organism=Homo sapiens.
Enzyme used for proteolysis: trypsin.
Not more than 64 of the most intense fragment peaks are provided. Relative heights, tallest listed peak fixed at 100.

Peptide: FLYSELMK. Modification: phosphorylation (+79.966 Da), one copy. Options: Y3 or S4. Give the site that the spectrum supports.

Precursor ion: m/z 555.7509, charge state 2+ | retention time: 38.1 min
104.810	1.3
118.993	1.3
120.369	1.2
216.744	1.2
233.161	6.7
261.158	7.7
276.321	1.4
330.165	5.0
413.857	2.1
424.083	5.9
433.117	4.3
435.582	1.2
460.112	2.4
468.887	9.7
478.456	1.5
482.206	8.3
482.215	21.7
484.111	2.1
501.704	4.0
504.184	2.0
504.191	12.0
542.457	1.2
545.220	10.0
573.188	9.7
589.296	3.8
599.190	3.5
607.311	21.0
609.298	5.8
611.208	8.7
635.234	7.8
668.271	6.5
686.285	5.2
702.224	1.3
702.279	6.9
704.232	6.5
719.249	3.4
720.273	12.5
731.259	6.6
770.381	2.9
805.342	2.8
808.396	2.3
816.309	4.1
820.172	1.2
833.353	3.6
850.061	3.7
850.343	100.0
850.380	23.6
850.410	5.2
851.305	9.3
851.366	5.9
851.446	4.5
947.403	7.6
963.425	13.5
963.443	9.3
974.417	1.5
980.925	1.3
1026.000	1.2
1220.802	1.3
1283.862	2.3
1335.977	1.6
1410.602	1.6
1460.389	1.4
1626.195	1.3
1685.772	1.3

The answer is Y3, corresponding to FLY[+79.9663]SELMK. There is a fit between b3+ at 504.191 and y5+ at 607.311 and Y3, and none between b3+ at 504.191 and y5+ at 607.311 and S4.

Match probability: 99%
Annotation: 233.161 = a2+, 261.158 = b2+, 330.165 = int. SEL, 460.112 = int. Y[+79.9663]SE, 482.215 = y7++, 504.191 = b3+, 589.296 = y5-H2O+, 607.311 = y5+, 720.273 = b5+, 833.353 = b6+, 850.343 = y6+, 963.425 = y7+